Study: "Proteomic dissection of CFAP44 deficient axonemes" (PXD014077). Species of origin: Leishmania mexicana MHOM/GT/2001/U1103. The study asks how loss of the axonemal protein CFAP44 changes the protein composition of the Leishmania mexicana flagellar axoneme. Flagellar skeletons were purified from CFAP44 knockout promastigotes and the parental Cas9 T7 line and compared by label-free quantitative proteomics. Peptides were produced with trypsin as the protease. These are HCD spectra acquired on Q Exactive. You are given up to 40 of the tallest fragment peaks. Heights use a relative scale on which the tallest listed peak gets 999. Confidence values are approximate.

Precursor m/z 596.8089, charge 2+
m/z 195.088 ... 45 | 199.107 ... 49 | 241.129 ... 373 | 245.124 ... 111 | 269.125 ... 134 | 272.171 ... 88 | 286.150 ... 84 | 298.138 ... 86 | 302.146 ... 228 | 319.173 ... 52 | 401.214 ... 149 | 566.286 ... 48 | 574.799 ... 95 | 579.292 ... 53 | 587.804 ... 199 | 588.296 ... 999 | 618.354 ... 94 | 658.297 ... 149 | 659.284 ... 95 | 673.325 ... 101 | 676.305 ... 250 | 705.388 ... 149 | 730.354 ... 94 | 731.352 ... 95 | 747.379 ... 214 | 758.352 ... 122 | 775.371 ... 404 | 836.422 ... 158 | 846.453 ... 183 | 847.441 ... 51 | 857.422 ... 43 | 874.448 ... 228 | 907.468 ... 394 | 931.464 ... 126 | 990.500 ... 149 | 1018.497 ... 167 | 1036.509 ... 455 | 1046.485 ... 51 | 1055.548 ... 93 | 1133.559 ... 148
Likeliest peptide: REAMSTVVGSR - 99%
Modifications: none; Formula: C47H85N17O17S; Theoretical neutral mass: 1191.6030 Da; Precursor error: +0.2 ppm; Cleavages seen: 10 of 10; Protein match: Uncharacterized protein (LMXM_24_0160, E9AWK5); Protein's organism: Leishmania mexicana; Measured neutral mass: 1191.603 Da
Assignments: precursor-17^2 588.30, y(10) 1036.51, b(7) 775.37, y(9) 907.47, b(6) 676.31, b(8) 874.45, y(3)-17 302.15, a(7) 747.38, precursor-18^2 587.80, a(8) 846.45, b(10) 1018.50, y(8) 836.42, y(7) 705.39, a(10) 990.50, y(4)-17 401.21, b(6)-18 658.30, b(2)-17 269.13, b(9) 931.46, b(7)-17 758.35, y(2)-17 245.12, b(6)-17 659.28, y(6) 618.35, b(2) 286.15, y(3) 319.17, b(8)-17 857.42